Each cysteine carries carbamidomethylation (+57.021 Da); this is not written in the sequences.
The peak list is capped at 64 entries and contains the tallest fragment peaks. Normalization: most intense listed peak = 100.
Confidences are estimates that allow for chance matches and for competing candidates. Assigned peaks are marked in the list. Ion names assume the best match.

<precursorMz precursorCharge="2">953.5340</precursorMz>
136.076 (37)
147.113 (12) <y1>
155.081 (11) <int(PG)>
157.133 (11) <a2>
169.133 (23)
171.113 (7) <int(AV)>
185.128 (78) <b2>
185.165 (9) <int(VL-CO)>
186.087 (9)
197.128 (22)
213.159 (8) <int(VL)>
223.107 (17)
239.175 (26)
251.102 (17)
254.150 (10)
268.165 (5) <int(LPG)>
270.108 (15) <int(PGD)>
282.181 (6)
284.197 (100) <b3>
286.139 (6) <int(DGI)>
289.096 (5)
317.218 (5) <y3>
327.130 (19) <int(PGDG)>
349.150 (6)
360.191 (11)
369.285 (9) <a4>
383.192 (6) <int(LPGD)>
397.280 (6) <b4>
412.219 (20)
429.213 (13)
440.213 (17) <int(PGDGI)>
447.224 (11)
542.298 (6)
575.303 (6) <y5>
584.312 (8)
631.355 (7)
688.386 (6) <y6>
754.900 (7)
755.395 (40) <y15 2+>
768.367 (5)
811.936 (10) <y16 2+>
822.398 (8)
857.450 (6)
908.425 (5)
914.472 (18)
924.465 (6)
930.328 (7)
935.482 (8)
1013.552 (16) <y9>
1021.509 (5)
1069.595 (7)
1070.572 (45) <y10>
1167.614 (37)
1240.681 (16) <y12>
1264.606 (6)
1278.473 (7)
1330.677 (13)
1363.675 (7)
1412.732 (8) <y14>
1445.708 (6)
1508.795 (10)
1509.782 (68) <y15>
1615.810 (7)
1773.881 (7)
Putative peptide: IAVLPGDGIGPEVIEQ[+0.9840]AVK
Match confidence: firm, 98%
Also possible: -
Modified residues: deamidation on Q16 | Calculated mass: 1905.0459 Da | Precursor error: +4.0 ppm | Intensity explained: 55% | Backbone bonds with an ion: 11 of 18 | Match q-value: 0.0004 | From protein: 3-isopropylmalate dehydrogenase (leuB, A3DHI2) | Precursor neutral mass: 1905.053 Da | Residues whose order the peaks leave open: I1-A2, G6-D7, G8-I9, P11-V13, E15-Q16, A17-V18

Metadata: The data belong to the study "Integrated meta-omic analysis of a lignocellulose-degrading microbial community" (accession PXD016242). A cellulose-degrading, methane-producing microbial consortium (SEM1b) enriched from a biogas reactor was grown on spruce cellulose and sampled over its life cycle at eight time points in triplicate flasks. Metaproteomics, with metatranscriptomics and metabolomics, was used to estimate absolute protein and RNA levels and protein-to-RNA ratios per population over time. Sample details: organism: SEM1b microbial consortium (Ruminiclostridium thermocellum, Coprothermobacter proteolyticus, Methanothermobacter thermautotrophicus and others); material: cells from culture; medium: spruce cellulose medium; time: 13 h. The peptides come from proteins digested with trypsin. For these measurements the instrument was Q Exactive and fragmentation was done by HCD.